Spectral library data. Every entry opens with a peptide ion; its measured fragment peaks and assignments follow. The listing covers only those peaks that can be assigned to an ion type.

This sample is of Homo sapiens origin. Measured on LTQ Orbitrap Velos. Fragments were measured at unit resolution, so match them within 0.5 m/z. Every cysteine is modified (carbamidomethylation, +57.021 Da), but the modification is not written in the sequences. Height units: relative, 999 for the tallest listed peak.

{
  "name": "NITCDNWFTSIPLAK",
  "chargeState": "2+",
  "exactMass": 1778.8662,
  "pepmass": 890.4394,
  "mz": [428.3, 429.2, 541.5, 628.5, 729.8, 833.6, 876.7, 877.8, 1051.6, 1062.8, 1135.8, 1136.6, 1152.6, 1176.8, 1177.7, 1221.6, 1239.8, 1291.9, 1334.6, 1352.8, 1353.7, 1434.9, 1451.7, 1553.0, 1554.0, 1562.9, 1634.0],
  "rel_int": [999, 280, 50, 315, 303, 61, 377, 208, 65, 146, 112, 49, 44, 67, 49, 58, 52, 85, 296, 276, 162, 44, 130, 406, 295, 51, 42],
  "annotation": ["y4", "y4 13C", "y5", "y6", "y7", "y14^2", "y8", "y8 13C", "b8", "y9", "b9-NH3", "b9-NH3 13C", "b9", "y10", "y10 13C", "b10-H2O", "b10", "y11", "b11-H2O", "b11", "b11 13C", "y12-NH3", "y12", "y13", "y13 13C", "b13", "b14"]
}
Confidence: 99%